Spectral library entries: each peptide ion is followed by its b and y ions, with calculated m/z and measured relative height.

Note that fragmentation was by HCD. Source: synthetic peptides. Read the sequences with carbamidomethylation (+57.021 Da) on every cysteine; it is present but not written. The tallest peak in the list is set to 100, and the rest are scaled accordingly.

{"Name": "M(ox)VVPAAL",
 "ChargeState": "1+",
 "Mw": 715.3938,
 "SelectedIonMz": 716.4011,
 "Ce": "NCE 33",
 "masses": [132.102,203.139,247.111,274.176,346.180,371.229,443.232,470.297,514.269,585.307],
 "heights": [1,9,57,6,87,100,2,10,3,3],
 "assignment": ["y1","y2","b2","y3","b3","y4","b4","y5","b5","b6"]}

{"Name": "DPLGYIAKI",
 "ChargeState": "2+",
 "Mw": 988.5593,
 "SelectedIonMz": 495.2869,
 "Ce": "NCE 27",
 "masses": [132.102,213.087,260.197,326.171,331.234,383.193,389.247,429.740,437.773,444.318,546.256,607.381,659.340,664.403,730.377,777.487,858.472,874.540],
 "heights": [10,46,28,25,23,18,4,2,34,16,16,17,13,100,19,39,3,2],
 "assignment": ["y1","b2","y2","b3","y3","b4","y7++","b8++","y8++","y4","b5","y5","b6","y6","b7","y7","b8","y8"]}

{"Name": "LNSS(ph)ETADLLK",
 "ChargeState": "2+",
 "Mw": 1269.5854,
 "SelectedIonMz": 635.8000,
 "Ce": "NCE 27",
 "masses": [147.113,228.134,260.197,315.166,373.281,488.308,522.236,559.345,579.258,660.393,789.435,956.434,1043.466,1157.509],
 "heights": [49,100,21,13,20,22,22,13,34,40,20,27,82,18],
 "assignment": ["y1","b2","y2","b3","y3","y4","y9++","y5","y10++","y6","y7","y8","y9","y10"]}